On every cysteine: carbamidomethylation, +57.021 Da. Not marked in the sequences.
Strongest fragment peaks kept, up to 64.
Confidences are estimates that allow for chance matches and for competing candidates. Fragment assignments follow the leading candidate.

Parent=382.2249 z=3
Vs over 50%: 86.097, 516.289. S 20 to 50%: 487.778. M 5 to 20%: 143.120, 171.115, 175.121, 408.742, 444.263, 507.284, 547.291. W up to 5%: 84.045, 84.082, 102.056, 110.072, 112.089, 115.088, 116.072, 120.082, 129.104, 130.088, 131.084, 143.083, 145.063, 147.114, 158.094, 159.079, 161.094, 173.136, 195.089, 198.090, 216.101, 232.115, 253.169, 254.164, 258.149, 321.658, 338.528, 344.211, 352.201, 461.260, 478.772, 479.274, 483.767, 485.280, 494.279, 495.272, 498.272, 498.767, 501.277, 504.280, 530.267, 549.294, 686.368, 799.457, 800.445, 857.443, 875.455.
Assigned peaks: 175.12 [y1], 547.29 [y5], 352.20 [y6++], 408.74 [y7++], 444.26 [y8++], 487.78 [y9++], 516.29 [y10++], 171.12 [b2], 258.15 [b3], 158.09 [y1-NH3], 530.27 [y5-NH3], 686.37 [y6-NH3], 799.46 [y7-NH3], 478.77 [y9-H2O++], 507.28 [y10-H2O++], 143.12 [a2], 131.08 [int(SA-CO)], 145.06 [int(GS)], 159.08 [int(SA)], 198.09 [int(GSA-H2O)], 216.10 [int(GSA)], 254.16 [int(RP)], 86.10 [Imm-L/I], 112.09 [Imm-R-NH3]
Top hit: LGSALRPSTSR, near certain
Mass error: +14.7 ppm
Matched intensity: 85%
Bonds covered: 7 of 10
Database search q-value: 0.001
From protein: Vimentin (VIM, P08670)
Residues the ladder does not order: P7-S10

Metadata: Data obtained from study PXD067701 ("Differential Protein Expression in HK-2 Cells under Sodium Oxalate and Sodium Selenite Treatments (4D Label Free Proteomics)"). This one is from Homo sapiens. Sample conditions: strain: HK-2; material: cells. Digest: trypsin. MS instrument: Q Exactive | fragmentation: HCD.